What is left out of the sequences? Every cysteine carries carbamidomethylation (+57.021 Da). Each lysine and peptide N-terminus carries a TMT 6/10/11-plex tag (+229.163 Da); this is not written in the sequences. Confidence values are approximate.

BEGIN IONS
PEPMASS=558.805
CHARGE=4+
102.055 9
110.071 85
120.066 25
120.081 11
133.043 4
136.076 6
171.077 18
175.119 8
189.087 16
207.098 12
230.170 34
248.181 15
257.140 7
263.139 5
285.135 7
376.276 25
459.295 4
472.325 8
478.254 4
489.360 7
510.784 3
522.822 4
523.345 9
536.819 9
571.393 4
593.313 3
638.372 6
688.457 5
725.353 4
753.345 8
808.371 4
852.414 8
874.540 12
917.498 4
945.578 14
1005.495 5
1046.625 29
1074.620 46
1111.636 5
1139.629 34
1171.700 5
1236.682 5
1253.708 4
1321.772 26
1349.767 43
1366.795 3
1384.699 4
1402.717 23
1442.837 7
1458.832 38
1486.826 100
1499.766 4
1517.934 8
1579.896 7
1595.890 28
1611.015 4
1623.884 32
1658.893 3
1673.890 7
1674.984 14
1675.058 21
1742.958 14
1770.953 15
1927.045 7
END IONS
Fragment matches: 120.066 y1 +T, 207.098 y2 +S, 725.353 b4, 1139.629 b6 +GK, 1236.682 b7 +P, 1349.767 b8 +I, 1486.826 b9 +H, 1623.884 b10 +H, 1770.953 b11 +F, 1927.045 b13 +VG, 102.055 y1-H2O, 189.087 y2-H2O, 1111.636 a6, 1321.772 a8, 1458.832 a9, 1595.890 a10, 1742.958 a11, 257.140 internal-HF-CO, 285.135 internal-HF, 110.071 Imm-H, 120.081 Imm-F, 133.043 Imm-C(cam), 230.170 tag ion
Top hit: FTCSGKPIHHFVGVST
Match confidence: 99%
Modified residues: only the fixed ones
Elemental formula: C96[13C]8H160N24[15N]2O26S
Theoretical neutral mass: 2231.1927 Da
Share of listed intensity explained: 59%
Cleavages seen: 10 of 15
Species: Homo sapiens
Observed mass: 2231.191 Da
Termini: one end was not made by the enzyme

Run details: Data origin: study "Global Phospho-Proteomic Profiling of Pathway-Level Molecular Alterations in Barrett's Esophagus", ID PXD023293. The sample originates from Homo sapiens. Enzymatic digestion was performed using trypsin. These spectra were measured on Q Exactive HF-X. The software merged each recognised isotope cluster into one peak at charge 1.